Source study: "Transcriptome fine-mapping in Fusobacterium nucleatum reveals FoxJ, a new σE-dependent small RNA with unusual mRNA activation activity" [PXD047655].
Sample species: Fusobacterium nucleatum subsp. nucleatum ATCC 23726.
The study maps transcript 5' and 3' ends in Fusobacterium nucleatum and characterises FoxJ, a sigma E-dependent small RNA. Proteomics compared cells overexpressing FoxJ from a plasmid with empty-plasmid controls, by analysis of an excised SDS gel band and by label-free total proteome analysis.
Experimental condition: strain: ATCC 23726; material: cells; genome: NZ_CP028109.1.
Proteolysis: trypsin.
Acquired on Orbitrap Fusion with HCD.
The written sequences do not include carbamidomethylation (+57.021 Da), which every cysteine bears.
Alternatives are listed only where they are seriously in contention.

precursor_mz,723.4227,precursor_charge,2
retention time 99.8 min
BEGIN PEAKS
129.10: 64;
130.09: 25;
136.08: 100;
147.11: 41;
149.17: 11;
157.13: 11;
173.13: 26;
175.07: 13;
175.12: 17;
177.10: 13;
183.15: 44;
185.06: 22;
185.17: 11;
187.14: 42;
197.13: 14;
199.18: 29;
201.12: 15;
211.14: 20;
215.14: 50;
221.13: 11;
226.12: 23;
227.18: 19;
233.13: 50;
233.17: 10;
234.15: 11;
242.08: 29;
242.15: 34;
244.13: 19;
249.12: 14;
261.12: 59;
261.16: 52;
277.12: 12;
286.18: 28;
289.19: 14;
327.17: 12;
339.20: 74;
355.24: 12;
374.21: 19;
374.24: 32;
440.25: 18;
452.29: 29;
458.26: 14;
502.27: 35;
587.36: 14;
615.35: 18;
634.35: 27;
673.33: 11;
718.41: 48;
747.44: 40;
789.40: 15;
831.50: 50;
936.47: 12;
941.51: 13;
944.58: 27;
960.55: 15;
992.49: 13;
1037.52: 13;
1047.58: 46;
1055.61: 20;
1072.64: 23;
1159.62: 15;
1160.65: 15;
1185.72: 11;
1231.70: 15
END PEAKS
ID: YPIQIIGSSILNK - high, 99%
Mods: none
Theoretical neutral mass: 1444.8290 Da
Precursor mass error: +1.3 ppm
Bonds covered: 8 of 12
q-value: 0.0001
Taxon: Fusobacterium nucleatum
Peak identities:
136.08	imm. Y
339.20	PIQ internal
129.10	y1-H2O+
261.12	b2+
261.16	y2+
233.13	a2+
831.50	y8+
718.41	y7+
147.11	y1+
502.27	b4+
374.24	y3+
452.29	PIQI internal
944.58	y9+
130.09	y1-NH3+
1072.64	y10+
1055.61	y10-NH3+
374.21	b3+
244.13	y2-NH3+
615.35	b5+
587.36	a5+
941.51	b9-H2O+
355.24	IQI internal
1185.72	y11+